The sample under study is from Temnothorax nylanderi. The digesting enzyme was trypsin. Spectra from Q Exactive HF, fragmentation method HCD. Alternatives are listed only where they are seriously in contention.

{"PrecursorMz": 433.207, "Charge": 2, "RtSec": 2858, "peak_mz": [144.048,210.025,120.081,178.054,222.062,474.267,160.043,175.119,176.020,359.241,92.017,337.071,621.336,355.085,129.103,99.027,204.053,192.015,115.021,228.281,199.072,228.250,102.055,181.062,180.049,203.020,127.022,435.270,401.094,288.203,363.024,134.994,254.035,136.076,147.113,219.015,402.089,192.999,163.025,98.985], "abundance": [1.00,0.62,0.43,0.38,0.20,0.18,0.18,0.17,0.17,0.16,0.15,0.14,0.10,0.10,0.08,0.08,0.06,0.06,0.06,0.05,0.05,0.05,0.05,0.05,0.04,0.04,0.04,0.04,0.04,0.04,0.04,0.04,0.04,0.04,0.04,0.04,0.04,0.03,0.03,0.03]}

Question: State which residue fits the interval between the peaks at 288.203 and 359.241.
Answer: The separation is 71.038, consistent with alanine (A) at residue mass 71.037.

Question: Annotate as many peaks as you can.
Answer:
a1+	102.055
imm F	120.081
y1+	175.119
y2+	288.203
y3+	359.241
y4+	474.267
y5+	621.336

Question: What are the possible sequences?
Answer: EDFDAIR
Assignment confidence: secure

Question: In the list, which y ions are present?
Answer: y1, y2, y3, y4 and y5.